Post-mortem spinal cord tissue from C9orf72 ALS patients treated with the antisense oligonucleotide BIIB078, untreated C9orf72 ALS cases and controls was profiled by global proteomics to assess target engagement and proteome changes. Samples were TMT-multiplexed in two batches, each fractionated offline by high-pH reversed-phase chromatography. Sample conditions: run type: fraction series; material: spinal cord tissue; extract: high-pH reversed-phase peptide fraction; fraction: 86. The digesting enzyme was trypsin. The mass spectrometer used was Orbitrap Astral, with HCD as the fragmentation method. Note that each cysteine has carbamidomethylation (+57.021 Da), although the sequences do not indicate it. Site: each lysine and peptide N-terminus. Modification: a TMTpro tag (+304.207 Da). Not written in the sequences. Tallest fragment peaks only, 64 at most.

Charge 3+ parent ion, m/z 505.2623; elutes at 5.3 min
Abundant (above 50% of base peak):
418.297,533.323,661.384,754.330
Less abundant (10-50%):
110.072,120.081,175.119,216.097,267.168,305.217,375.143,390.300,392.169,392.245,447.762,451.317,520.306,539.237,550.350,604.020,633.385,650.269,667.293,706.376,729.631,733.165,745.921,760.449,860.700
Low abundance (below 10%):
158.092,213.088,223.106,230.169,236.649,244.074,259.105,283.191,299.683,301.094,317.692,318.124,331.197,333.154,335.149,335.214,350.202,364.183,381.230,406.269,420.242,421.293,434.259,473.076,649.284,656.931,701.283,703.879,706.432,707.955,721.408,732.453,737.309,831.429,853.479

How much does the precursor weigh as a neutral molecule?
1512.765 Da, where the mass equals 3 times (m/z − 1.00728).

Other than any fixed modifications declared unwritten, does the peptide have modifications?
No modifications to list.

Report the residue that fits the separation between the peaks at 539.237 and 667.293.
The match is glutamine (Q): gap 128.056, residue mass 128.059.

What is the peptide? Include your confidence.
LDQVSQFGCR (99%)

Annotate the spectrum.
120.081 [imm. F] | 158.092 [y1-NH3] | 175.119 [y1] | 216.097 [int(SQ)] | 318.124 [y2-NH3] | 333.154 [int(QFG)] | 335.149 [y2] | 375.143 [y3-NH3] | 390.300 [a1] | 392.169 [y3] | 418.297 [b1] | 533.323 [b2] | 539.237 [y4] | 633.385 [a3] | 650.269 [y5-NH3] | 661.384 [b3] | 667.293 [y5] | 732.453 [a4] | 737.309 [y6-NH3] | 754.330 [y6] | 760.449 [b4]

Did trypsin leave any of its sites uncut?
The peptide contains none.